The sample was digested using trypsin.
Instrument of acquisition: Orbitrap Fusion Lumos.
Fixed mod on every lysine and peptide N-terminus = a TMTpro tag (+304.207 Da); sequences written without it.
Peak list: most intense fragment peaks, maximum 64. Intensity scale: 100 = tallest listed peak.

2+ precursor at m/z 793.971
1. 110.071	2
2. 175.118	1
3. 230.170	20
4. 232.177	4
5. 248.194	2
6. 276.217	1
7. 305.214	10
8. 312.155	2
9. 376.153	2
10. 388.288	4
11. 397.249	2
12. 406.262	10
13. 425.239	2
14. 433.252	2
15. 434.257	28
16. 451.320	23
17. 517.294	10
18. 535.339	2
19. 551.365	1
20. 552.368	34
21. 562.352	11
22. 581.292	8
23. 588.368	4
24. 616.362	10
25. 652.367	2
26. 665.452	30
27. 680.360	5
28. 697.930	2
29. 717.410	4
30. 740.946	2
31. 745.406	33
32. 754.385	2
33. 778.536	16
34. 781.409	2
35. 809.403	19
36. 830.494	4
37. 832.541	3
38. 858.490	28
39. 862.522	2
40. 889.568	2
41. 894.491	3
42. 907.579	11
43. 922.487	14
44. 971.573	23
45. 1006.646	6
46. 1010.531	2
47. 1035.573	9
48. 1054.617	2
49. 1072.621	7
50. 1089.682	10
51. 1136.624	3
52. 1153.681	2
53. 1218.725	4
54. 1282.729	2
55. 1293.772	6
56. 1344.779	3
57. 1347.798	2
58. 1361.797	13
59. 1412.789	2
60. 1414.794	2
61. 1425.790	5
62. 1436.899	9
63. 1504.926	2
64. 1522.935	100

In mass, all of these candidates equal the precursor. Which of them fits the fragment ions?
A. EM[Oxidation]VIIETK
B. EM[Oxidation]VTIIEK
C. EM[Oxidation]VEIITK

EM[Oxidation]VEIITK, candidate C. Ion types: b and y; matched: 10 for A, 10 for B and 14 for C.

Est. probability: 0.99
Ion assignments: 451.320 is y1 +K; 552.368 is y2 +T; 665.452 is y3 +I; 778.536 is y4 +I; 907.579 is y5 +E; 1006.646 is y6 +V; 1153.681 is y7 +M[Oxidation]; 434.257 is b1 +E; 581.292 is b2 +M[Oxidation]; 680.360 is b3 +V; 809.403 is b4 +E; 922.487 is b5 +I; 1035.573 is b6 +I; 1136.624 is b7 +T; 535.339 is y2-NH3; 889.568 is y5-H2O; 1089.682 is y7-CH4SO; 517.294 is b2-CH4SO; 616.362 is b3-CH4SO; 745.406 is b4-CH4SO; 858.490 is b5-CH4SO; 971.573 is b6-CH4SO; 1072.621 is b7-CH4SO; 406.262 is a1; 652.367 is a3; 781.409 is a4; 894.491 is a5; 376.153 is internal-M[Oxidation]VE; 305.214 is cleaved tag